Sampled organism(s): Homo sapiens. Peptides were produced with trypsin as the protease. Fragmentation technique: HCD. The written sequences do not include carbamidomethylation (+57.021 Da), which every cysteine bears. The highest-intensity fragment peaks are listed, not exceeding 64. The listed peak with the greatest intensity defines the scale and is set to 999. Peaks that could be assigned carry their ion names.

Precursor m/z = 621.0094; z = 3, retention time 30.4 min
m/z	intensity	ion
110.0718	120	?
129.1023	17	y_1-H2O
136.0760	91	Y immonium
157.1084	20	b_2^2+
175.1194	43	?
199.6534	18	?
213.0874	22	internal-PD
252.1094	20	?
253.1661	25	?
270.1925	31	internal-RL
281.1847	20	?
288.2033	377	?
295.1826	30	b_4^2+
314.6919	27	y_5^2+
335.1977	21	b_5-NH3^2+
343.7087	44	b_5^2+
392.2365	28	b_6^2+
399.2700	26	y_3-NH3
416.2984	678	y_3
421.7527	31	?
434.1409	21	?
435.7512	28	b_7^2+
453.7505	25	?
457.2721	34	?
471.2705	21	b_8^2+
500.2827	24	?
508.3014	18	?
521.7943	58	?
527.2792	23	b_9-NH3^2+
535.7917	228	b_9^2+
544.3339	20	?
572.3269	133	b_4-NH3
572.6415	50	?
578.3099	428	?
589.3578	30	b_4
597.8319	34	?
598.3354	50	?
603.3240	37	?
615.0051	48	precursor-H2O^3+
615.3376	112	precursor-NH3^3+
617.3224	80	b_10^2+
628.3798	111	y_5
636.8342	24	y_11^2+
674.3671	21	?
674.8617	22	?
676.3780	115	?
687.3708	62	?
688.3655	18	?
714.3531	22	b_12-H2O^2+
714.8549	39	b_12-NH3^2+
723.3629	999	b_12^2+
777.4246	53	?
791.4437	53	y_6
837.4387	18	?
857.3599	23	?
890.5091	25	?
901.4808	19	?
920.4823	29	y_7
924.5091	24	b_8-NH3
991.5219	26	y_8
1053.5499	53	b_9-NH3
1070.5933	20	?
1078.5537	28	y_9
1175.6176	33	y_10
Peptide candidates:
#1 RRLYPPSAEYPDLRK - 0.99
Mods: none
Monoisotopic mass: 1860.0006 Da
Mass error: +3.1 ppm
Explained intensity: 63%
Backbone bonds with an ion: 9 of 14
Species: Homo sapiens